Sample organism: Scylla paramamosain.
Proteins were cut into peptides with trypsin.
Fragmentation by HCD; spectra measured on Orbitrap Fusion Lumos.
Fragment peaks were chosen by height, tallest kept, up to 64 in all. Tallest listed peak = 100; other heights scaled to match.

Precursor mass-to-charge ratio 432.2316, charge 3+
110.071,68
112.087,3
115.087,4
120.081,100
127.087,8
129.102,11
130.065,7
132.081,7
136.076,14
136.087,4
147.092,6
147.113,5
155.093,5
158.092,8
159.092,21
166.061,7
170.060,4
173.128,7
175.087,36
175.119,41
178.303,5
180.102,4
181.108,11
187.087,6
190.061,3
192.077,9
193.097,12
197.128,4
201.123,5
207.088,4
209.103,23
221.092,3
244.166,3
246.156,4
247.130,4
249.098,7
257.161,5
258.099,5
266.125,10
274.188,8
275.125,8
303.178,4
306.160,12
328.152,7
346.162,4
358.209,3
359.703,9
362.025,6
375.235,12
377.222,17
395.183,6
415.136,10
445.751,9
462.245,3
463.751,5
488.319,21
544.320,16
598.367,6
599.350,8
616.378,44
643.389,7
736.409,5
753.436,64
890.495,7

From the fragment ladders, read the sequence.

The precursor m/z of 432.2316 at charge 3+ translates to a neutral mass of 1293.673 Da.

y series from the C-terminal end, starting value H2O + H+ (19.018):
y1 175.119: +156.101 = R
y2 274.188: +99.069 = V
y3 375.235: +101.047 = T
y4 488.319: +113.084 = L/I
y5 616.378: +128.059 = Q
y6 753.436: +137.058 = H
y7 890.495: +137.059 = H
Subtracting the last y ion from MH+: 404.19 = a gap that this step does not resolve

The steps fix [404.19 Da]HHQLTVR, where a mass stands for residues that they leave open. I and L are not distinguished.

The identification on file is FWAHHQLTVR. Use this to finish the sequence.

FWA accounts for the 404.19 gap (calc. 404.185).
Total: 1293.673 Da calculated, 1293.673 Da from the precursor.

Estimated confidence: 0.99
Peak annotations:
ion	m/z
imm H	110.071
imm R-NH3	112.087
imm F	120.081
y1-NH3+	158.092
imm W	159.092
TV-CO internal	173.128
y1+	175.119
AH-CO internal	181.108
TV internal	201.123
AH internal	209.103
HH-CO internal	247.130
y2-NH3+	257.161
HQ internal	266.125
y2+	274.188
HH internal	275.125
a2+	306.160
AHH internal	346.162
y3-NH3+	358.209
y3+	375.235
y6++	377.222
b6-H2O++	395.183
y7++	445.751
y4+	488.319
y5-H2O+	598.367
y5-NH3+	599.350
y5+	616.378
y6-NH3+	736.409
y6+	753.436
y7+	890.495